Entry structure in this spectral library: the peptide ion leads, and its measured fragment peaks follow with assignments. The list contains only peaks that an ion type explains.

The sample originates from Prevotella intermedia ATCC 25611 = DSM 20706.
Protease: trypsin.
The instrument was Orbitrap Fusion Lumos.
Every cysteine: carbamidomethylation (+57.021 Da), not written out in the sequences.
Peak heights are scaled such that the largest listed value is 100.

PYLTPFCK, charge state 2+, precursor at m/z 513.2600
84.081  6 = imm(K-NH3)
86.096  31 = imm(L/I)
120.081  21 = imm(F)
129.102  13 = y(1)-H2O
130.086  8 = y(1)-NH3
133.043  7 = imm(C(cam))
136.076  18 = imm(Y)
147.113  12 = y(1)
171.113  5 = internal TP-CO
199.108  5 = internal TP
215.139  5 = internal LT
233.129  100 = a(2)
245.129  6 = internal PF
261.124  54 = b(2)
289.133  6 = y(2)-H2O
307.144  44 = y(2)
374.208  13 = b(3)
405.160  13 = internal PFC
454.213  9 = y(3)
457.245  5 = b(4)-H2O
475.256  5 = b(4)
533.255  4 = y(4)-H2O
551.265  79 = y(4)
634.301  6 = y(5)-H2O
652.313  27 = y(5)
747.385  6 = y(6)-H2O
765.396  25 = y(6)
928.460  20 = y(7)
Chance of being right: 0.99

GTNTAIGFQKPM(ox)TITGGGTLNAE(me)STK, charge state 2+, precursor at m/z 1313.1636
129.102  17 = y(1)-H2O
216.098  15 = internal TN
248.161  18 = y(2)
257.161  16 = internal QK
276.134  19 = internal FQ
333.156  24 = internal GFQ
335.193  54 = y(3)
374.167  22 = b(4)
427.194  64 = b(5)-H2O
445.204  45 = b(5)
446.241  15 = internal IGFQ
478.251  34 = y(4)
540.278  25 = b(6)-H2O
549.288  37 = y(5)
558.288  19 = b(6)
597.301  16 = b(7)-H2O
663.331  45 = y(6)
762.382  16 = b(8)
776.415  19 = y(7)
872.428  17 = b(9)-H2O
934.485  23 = y(9)
991.511  20 = y(10)
1034.526  21 = y(20)²⁺
1048.527  56 = y(11)
1149.573  68 = y(12)
1262.656  23 = y(13)
1281.164  80 = precursor-CH4SO²⁺
1304.152  21 = precursor-H2O²⁺
1363.703  21 = y(14)
1543.796  100 = y(16)-CH4SO
1607.798  60 = y(16)
1671.886  25 = y(17)-CH4SO
1735.888  18 = y(17)
Chance of being right: 0.85